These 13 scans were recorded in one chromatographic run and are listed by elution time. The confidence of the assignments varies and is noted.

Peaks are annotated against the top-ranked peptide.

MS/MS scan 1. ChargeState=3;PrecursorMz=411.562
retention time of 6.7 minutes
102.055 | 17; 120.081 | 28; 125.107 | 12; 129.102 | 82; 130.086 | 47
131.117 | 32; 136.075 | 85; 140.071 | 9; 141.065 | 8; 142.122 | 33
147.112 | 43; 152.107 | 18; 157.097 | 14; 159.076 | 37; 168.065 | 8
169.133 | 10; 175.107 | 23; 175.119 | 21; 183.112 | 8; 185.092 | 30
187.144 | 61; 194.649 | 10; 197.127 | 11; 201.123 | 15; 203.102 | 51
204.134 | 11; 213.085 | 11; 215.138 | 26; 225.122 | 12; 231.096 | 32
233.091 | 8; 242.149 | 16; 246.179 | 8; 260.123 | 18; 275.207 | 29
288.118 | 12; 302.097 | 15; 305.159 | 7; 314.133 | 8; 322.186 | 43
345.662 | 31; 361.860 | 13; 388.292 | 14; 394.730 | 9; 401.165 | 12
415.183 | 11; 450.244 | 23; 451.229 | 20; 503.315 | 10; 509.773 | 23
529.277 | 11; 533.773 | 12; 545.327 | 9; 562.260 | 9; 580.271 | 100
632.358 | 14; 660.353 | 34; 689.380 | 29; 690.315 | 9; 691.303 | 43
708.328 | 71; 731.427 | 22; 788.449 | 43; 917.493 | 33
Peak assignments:
- y1, 147.112
- y2, 275.207
- y3, 388.292
- y3(2+), 194.649
- y4, 503.315
- y5, 689.380
- y6, 788.449
- y6(2+), 394.730
- y7, 917.493
- y8(2+), 509.773
- b2, 215.138
- y1-H2O, 129.102
- y1-NH3, 130.086
- y7-H2O(2+), 450.244
- b2-H2O, 197.127
- a2, 187.144
- VE(+57.02)D internal, 401.165
- EVE(+57.02) internal, 415.183
- imm(E), 102.055
Likeliest peptide: LTTEVE(+57.02)DIKK
Estimated confidence: low, 60%
Could also be: LTTE(+57.02)VEDIKK (very low, 5%); other (very low, 35%)
The peaks do not settle the modification site.

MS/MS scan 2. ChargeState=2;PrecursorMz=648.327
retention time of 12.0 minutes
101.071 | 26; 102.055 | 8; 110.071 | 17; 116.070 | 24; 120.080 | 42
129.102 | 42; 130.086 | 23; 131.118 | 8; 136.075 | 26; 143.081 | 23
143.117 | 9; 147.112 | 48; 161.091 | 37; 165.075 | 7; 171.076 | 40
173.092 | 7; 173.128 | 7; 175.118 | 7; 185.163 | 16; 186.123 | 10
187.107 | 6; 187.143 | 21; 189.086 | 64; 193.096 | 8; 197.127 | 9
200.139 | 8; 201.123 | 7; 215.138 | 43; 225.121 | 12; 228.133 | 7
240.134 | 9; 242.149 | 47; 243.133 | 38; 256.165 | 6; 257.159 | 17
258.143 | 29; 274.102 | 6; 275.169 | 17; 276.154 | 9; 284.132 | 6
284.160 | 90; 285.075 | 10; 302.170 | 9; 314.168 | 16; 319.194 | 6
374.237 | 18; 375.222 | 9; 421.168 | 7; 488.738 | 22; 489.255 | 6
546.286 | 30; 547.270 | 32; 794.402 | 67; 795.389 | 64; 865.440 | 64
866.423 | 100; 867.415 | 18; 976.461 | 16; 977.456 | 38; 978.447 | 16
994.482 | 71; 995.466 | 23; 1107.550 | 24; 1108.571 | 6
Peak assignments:
- y1, 147.112
- y2, 275.169
- y3, 374.237
- y5, 546.286
- y7, 794.402
- y8, 865.440
- y9, 994.482
- y10, 1107.550
- b2, 189.086
- b3, 302.170
- y1-H2O, 129.102
- y1-NH3, 130.086
- y2-H2O, 257.159
- y2-NH3, 258.143
- y9-H2O, 976.461
- y9-NH3, 977.456
- y9-H2O(2+), 488.738
- b2-H2O, 171.076
- b3-H2O, 284.160
- a2, 161.091
- TL-CO internal, 187.143
- TL-H2O internal, 197.127
- VQ-CO internal, 200.139
- TL internal, 215.138
- VQ internal, 228.133
- LQ(+0.98) internal, 243.133
- TGD internal, 274.102
- LQ(+0.98)A internal, 314.168
- FTGD internal, 421.168
- imm(Q), 101.071
- imm(F), 120.080
Likeliest peptide: STLQ(+0.98)AFTGDVQK
Estimated confidence: moderate, 75%
Could also be: other (very low, 25%)

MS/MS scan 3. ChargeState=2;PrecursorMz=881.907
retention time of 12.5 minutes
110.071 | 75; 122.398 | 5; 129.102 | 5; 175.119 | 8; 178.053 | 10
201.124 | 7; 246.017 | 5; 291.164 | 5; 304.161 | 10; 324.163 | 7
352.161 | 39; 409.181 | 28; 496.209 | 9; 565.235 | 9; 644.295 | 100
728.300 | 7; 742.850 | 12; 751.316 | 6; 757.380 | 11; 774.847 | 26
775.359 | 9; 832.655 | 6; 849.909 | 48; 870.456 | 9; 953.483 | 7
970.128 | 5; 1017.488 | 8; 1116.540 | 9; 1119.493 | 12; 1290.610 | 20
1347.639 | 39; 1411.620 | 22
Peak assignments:
- y1, 175.119
- y2, 304.161
- y5, 644.295
- y6, 757.380
- y7, 870.456
- y8, 1017.488
- y12, 1411.620
- y13(2+), 774.847
- b3, 352.161
- b4, 409.181
- b5, 496.209
- b10, 1119.493
- y12-CH4SO, 1347.639
- y13-CH4SO(2+), 742.850
- b6-H2O, 565.235
- b7-H2O, 728.300
- a3, 324.163
- imm(H), 110.071
Likeliest peptide: (+27.99)-SVHGSSYM(+15.99)LLPNEER
Estimated confidence: moderate, 75%
Could also be: S(+27.99)VHGSSYM(+15.99)LLPNEER (very low, 10%)
The peaks do not settle the modification site.

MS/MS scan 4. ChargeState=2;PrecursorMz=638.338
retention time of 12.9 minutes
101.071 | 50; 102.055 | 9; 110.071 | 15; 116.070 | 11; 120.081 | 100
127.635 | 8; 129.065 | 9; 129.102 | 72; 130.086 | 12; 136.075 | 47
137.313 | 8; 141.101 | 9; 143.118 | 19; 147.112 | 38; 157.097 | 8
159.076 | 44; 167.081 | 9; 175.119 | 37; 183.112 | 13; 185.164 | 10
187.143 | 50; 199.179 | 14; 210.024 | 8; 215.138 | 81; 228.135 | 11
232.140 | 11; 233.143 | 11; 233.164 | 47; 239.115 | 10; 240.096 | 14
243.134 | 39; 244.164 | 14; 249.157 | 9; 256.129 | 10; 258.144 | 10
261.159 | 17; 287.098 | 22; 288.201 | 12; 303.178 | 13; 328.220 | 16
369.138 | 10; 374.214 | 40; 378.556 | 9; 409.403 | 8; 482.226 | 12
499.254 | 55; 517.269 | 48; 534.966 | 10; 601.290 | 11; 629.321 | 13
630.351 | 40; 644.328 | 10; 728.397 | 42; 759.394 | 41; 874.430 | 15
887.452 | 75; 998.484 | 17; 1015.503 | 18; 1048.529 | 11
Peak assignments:
- y1, 175.119
- y2, 232.140
- y3, 303.178
- y4, 374.214
- y6, 630.351
- y8, 887.452
- y9, 1015.503
- b2, 261.159
- b4, 517.269
- b6, 759.394
- y5-H2O, 499.254
- y9-NH3, 998.484
- a2, 233.164
- prec-H2O(2+), 629.321
- imm(Q), 101.071
- imm(E), 102.055
- imm(F), 120.081
Likeliest peptide: LFQQELE(+14.02)AAGR
Estimated confidence: high, 90%
Mods: methylation on E7; Formula: C56H90N16O18; Cleavages seen: 9 of 10

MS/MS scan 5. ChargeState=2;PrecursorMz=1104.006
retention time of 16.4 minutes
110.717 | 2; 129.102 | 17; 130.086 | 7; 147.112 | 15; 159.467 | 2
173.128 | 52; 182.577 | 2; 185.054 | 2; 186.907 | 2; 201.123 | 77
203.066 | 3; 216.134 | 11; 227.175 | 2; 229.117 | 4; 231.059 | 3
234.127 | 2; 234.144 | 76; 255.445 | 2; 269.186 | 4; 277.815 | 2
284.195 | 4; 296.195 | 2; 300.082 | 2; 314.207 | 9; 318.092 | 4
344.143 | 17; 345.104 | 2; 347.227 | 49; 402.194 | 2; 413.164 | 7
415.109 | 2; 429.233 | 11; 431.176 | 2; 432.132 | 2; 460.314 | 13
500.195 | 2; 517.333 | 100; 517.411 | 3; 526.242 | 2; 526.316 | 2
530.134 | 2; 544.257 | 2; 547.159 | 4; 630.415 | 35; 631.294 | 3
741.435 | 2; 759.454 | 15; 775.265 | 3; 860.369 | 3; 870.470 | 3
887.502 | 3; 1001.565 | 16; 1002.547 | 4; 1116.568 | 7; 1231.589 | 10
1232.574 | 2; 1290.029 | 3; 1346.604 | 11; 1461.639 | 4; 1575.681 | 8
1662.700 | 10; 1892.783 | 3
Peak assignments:
- y1, 147.112
- y2, 234.144
- y3, 347.227
- y4, 460.314
- y5, 517.333
- y6, 630.415
- y7, 759.454
- y8, 887.502
- y9, 1001.565
- y10, 1116.568
- y17, 1892.783
- b2, 201.123
- b3, 314.207
- b4, 429.233
- b5, 544.257
- b6, 631.294
- b8, 860.369
- y1-H2O, 129.102
- y1-NH3, 130.086
- y2-H2O, 216.134
- b3-H2O, 296.195
- b5-H2O, 526.242
- a2, 173.128
- DS-H2O internal, 185.054
- DS internal, 203.066
- LI internal, 227.175
- ID internal, 229.117
- DD internal, 231.059
- IGL internal, 284.195
- DDS-H2O internal, 300.082
- DDS internal, 318.092
- IDD internal, 344.143
- NDD internal, 345.104
- IDDS internal, 431.176
- DDSN internal, 432.132
Likeliest peptide: SLIDDSNDDDDNQEIGLISK selected as M+1
Estimated confidence: very high, 99%
Mods: none; Formula: C89H144N24O41; Cleavages seen: 16 of 19

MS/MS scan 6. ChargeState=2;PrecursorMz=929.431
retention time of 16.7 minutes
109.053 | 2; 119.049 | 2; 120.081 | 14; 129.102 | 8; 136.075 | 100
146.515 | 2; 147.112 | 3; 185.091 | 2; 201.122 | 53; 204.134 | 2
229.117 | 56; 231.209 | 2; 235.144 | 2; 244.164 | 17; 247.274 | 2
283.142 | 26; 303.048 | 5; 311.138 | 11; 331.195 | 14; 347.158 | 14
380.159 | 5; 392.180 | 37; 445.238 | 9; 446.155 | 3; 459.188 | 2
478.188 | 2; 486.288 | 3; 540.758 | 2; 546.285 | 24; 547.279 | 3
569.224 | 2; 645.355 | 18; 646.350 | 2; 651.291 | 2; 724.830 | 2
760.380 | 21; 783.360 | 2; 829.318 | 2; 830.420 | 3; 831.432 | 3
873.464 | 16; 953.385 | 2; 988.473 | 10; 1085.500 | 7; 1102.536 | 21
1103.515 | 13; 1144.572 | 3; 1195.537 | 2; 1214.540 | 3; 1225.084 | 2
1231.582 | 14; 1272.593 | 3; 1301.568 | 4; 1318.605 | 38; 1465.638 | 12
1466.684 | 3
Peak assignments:
- y1, 147.112
- y2, 244.164
- y3, 331.195
- y4, 445.238
- y5, 546.285
- y6, 645.355
- y7, 760.380
- y8, 873.464
- y10, 1102.536
- y11, 1231.582
- y12, 1318.605
- b2, 229.117
- b3, 392.180
- y1-H2O, 129.102
- y10-NH3, 1085.500
- y11-NH3, 1214.540
- y12-NH3(2+), 651.291
- y13-NH3(2+), 724.830
- a2, 201.122
- SP internal, 185.091
- YF-CO internal, 283.142
- YF internal, 311.138
- FSEN internal, 478.188
- imm(F), 120.081
- imm(Y), 136.075
Likeliest peptide: DIYFSENDLDVTNSPK selected as M+1
Estimated confidence: very high, 99%
Mods: none; Formula: C81H121N19O31; Cleavages seen: 13 of 15

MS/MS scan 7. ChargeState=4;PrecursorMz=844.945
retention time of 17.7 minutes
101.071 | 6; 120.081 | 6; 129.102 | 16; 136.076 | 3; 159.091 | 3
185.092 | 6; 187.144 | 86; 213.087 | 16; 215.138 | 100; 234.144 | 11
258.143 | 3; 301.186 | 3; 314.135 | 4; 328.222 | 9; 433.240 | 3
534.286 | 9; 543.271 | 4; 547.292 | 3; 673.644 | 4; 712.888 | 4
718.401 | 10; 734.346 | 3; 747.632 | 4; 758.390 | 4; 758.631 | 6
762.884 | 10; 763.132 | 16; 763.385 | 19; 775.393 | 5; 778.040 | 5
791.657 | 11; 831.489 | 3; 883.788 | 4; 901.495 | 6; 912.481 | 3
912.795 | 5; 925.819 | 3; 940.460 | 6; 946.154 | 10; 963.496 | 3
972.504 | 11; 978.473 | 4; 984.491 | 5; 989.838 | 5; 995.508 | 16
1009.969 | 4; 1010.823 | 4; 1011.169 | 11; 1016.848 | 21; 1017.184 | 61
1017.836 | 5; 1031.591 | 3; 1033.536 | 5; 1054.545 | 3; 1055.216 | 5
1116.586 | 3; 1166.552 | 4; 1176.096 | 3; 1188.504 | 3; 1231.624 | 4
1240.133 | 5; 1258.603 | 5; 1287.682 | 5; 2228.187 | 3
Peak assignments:
- y2, 234.144
- y4, 433.240
- y5, 534.286
- y7, 718.401
- y8, 831.489
- y13(2+), 712.888
- y25(3+), 912.481
- y26(3+), 946.154
- y27(3+), 984.491
- y28(3+), 1016.848
- y28(4+), 762.884
- y29(3+), 1054.545
- b2, 215.138
- b3, 328.222
- y1-H2O, 129.102
- a2, 187.144
- PD-CO internal, 185.092
- PD internal, 213.087
- SGL internal, 258.143
- PDT internal, 314.135
- imm(Q), 101.071
- y28(4+) 13C, 763.132
- y28(4+) 13C2, 763.385
- y28(3+) 13C, 1017.184
Likeliest peptide: TILPDTSGLQTNAHLEM(+15.99)LHQQSLLAITQASK selected as M+1
Estimated confidence: low, 50%
Could also be: TILPDTSGLQTN(+0.98)AHLEM(+15.99)LHQQSLLAITQASK (very low, 35%); other (very low, 15%)
Deamidation and a 13C precursor both add about 1 Da.

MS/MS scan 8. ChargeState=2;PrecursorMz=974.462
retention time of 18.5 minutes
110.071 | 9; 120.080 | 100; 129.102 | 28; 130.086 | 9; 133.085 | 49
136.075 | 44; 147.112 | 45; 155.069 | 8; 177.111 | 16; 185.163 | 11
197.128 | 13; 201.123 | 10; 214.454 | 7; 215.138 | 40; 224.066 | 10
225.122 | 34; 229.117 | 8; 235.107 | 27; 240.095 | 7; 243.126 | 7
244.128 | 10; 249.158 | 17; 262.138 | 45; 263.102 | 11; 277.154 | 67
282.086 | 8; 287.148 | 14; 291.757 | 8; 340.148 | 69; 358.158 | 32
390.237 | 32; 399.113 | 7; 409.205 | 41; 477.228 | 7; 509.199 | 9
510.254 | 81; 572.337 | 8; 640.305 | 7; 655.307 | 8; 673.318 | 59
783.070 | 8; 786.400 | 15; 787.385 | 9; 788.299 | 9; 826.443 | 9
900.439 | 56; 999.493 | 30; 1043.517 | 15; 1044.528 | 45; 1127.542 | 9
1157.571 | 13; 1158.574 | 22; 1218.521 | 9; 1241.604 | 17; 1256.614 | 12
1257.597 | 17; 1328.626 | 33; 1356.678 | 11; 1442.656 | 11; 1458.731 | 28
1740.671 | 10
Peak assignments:
- y1, 147.112
- y2, 262.138
- y3, 409.205
- y4, 510.254
- y5, 673.318
- y6, 786.400
- y7, 900.439
- y10, 1241.604
- y11, 1328.626
- b3, 358.158
- y1-H2O, 129.102
- y1-NH3, 130.086
- y2-H2O, 244.128
- y5-H2O, 655.307
- b2-H2O, 225.122
- b3-H2O, 340.148
- a2, 215.138
- LD-CO internal, 201.123
- LD internal, 229.117
- DF-CO internal, 235.107
- LY-CO internal, 249.158
- DF internal, 263.102
- LY internal, 277.154
- imm(F), 120.080
- imm(Y), 136.075
Likeliest peptide: ELDFNSNQVNLYTFDK selected as M+1
Estimated confidence: very high, 99%
Mods: none; Formula: C87H127N21O30; Cleavages seen: 10 of 15

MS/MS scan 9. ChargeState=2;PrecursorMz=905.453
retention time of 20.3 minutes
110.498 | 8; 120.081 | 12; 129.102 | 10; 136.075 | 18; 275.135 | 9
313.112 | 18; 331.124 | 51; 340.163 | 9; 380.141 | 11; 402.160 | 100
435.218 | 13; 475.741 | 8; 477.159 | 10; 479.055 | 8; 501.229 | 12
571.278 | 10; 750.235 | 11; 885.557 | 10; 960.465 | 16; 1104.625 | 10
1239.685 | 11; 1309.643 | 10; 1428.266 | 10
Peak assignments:
- y4, 435.218
- b3, 331.124
- b4, 402.160
- b5, 501.229
- y1-H2O, 129.102
- b3-H2O, 313.112
- imm(F), 120.081
Likeliest peptide: (+27.99)-SSQAVVSNVQSFISNSK
Estimated confidence: very low, 35%
Could also be: other (moderate, 65%)

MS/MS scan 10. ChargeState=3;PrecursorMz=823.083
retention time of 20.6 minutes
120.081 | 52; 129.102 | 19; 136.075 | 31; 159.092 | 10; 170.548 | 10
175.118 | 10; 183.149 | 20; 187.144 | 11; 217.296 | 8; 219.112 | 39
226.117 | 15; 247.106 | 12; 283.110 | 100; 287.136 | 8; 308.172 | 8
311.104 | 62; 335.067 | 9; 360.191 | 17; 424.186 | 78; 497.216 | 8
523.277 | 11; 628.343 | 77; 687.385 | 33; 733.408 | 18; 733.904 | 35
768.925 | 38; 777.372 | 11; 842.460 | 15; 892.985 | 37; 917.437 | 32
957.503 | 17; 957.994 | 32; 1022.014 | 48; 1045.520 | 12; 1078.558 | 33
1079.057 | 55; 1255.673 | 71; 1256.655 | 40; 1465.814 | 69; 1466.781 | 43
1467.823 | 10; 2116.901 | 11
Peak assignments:
- y1, 175.118
- y5, 687.385
- y7, 917.437
- y8, 1045.520
- y8(2+), 523.277
- y10, 1255.673
- y10(2+), 628.343
- y12, 1465.814
- y12(2+), 733.408
- y13(2+), 768.925
- y14(2+), 842.460
- y15(2+), 892.985
- y16(2+), 957.503
- y17(2+), 1022.014
- y18(2+), 1078.558
- b2, 311.104
- b3, 424.186
- b2-CH4SO, 247.106
- b3-CH4SO, 360.191
- a2, 283.110
- FA internal, 219.112
- imm(F), 120.081
- imm(Y), 136.075
- imm(W), 159.092
- y12(2+) 13C, 733.904
- y18(2+) 13C, 1079.057
Likeliest peptide: M(+15.99)YLEETFAPLPLKDDINVWR selected as M+1
Estimated confidence: very high, 99%
Mods: oxidation on M1; Formula: C114H172N26O33S; Cleavages seen: 12 of 19

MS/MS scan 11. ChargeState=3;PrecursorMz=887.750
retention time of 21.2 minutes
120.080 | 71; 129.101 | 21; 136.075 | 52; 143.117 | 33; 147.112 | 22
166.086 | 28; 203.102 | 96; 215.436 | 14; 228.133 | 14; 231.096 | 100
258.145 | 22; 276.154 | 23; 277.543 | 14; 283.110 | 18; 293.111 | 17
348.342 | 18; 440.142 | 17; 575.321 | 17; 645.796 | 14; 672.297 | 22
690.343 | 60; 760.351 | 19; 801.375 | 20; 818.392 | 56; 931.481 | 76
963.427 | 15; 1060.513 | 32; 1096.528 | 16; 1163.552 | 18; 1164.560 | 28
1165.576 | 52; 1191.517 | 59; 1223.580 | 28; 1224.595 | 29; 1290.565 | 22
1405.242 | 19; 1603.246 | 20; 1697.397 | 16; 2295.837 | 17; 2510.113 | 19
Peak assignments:
- y1, 147.112
- y2, 276.154
- y4, 575.321
- y5, 690.343
- y6, 818.392
- y7, 931.481
- y8, 1060.513
- y9, 1223.580
- b2, 231.096
- b11, 1191.517
- b12(2+), 645.796
- y1-H2O, 129.101
- y2-H2O, 258.145
- y6-NH3, 801.375
- a2, 203.102
- QV internal, 228.133
- YE internal, 293.111
- M(+15.99)YE internal, 440.142
- imm(F), 120.080
- imm(Y), 136.075
Likeliest peptide: TEFGVTHYAGQVM(+15.99)YEIQDWLEK selected as M+1
Estimated confidence: high, 90%
Mods: oxidation on M13; Formula: C121H174N28O38S; Cleavages seen: 11 of 21

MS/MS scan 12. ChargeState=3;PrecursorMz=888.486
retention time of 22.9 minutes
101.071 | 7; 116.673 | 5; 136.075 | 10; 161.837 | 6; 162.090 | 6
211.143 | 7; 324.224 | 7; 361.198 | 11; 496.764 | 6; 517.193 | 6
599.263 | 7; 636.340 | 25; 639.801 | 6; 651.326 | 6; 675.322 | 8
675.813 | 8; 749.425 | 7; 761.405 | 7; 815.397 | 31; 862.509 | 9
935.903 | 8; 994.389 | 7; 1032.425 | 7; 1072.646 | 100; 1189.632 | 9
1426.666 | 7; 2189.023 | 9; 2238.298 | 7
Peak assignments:
- y5, 636.340
- y6, 749.425
- y7, 862.509
- y9, 1072.646
- b9(2+), 496.764
- b12(2+), 639.801
- b13(2+), 675.322
- IP internal, 211.143
- IPI internal, 324.224
- imm(Q), 101.071
- imm(Y), 136.075
Likeliest peptide: EGHQINSLLDGNAQIPILLGYLQR selected as M+1
Estimated confidence: high, 90%
Mods: none; Formula: C118H192N34O36; Cleavages seen: 7 of 23

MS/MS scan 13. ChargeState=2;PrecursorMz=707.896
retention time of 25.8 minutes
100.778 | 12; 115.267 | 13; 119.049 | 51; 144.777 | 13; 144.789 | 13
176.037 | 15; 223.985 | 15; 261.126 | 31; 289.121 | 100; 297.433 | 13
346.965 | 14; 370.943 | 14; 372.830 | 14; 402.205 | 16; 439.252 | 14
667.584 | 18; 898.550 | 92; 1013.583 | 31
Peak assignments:
- y8, 898.550
- y9, 1013.583
- b1, 176.037
- b2, 289.121
- b3, 402.205
- a2, 261.126
- LIDP internal, 439.252
Likeliest peptide: (+27.99)-M(+15.99)LIDPLILDSLK
Estimated confidence: very low, 35%
Could also be: (+27.99)-M(+15.99)LLDPLILDSLK (very low, 5%); other (low, 60%)
Leucine and isoleucine cannot be told apart here.

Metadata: The study covers Dictyostelium discoideum and Salmonella enterica subsp. enterica serovar Typhimurium str. 14028S. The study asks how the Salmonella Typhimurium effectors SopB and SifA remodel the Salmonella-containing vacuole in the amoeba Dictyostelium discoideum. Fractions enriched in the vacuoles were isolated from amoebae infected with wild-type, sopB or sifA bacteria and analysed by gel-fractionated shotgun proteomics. Recorded for this sample: fraction: gel slice 2. The proteins were cleaved with trypsin. These are HCD spectra acquired on Q Exactive.